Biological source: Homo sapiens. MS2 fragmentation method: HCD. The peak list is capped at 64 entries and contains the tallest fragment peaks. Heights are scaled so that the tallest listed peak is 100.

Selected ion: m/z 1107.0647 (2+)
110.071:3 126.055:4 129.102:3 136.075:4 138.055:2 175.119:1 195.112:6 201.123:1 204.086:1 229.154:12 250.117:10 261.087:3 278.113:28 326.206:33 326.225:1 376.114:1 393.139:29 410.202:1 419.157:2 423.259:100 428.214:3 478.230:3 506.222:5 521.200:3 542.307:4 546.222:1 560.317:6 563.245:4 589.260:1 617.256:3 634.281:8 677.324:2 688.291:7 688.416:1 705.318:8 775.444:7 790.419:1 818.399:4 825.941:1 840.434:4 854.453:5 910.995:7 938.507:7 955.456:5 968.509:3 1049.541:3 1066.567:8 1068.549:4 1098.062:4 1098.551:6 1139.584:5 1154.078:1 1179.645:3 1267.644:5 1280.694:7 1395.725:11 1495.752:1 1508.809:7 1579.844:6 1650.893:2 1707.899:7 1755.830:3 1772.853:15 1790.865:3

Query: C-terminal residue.
The residue is leucine or isoleucine (L/I).

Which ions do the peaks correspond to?
229.154 y_2; 326.206 y_3; 423.259 y_4; 560.317 y_5; 688.416 y_6; 775.444 y_7; 938.507 y_8; 1066.567 y_9; 1179.645 y_10; 1280.694 y_11; 1395.725 y_12; 1508.809 y_13; 1579.844 y_14; 790.419 y_14++; 1650.893 y_15; 825.941 y_15++; 1707.899 y_16; 854.453 y_16++; 910.995 y_17++; 968.509 y_18++; 278.113 b_2; 393.139 b_3; 506.222 b_4; 563.245 b_5; 634.281 b_6; 705.318 b_7; 818.399 b_8; 1790.865 b_16; 1049.541 y_9-NH3; 261.087 b_2-NH3; 376.114 b_3-NH3; 546.222 b_5-NH3; 617.256 b_6-NH3; 688.291 b_7-NH3; 1772.853 b_16-H2O; 250.117 a_2; 478.230 a_4; 677.324 a_7; 1098.062 p-H2O++; 1098.551 p-NH3++; 195.112 int. PP; 110.071 imm. H; 136.075 imm. Y

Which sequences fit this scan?
#1 NYDIGAALDTIQYSKHPPPL (very high)

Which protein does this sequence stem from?
Sequestosome-1 (SQSTM1, Q13501), residues 421 to 440.

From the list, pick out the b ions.
b2, b3, b4, b5, b6, b7, b8 and b16.

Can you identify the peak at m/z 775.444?
That peak, m/z 775.444, is y_7: the last 7 residues (SKHPPPL), charge 1+.

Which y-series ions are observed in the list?
y2, y3, y4, y5, y6, y7, y8, y9, y10, y11, y12, y13, y14, y15, y16, y17 and y18.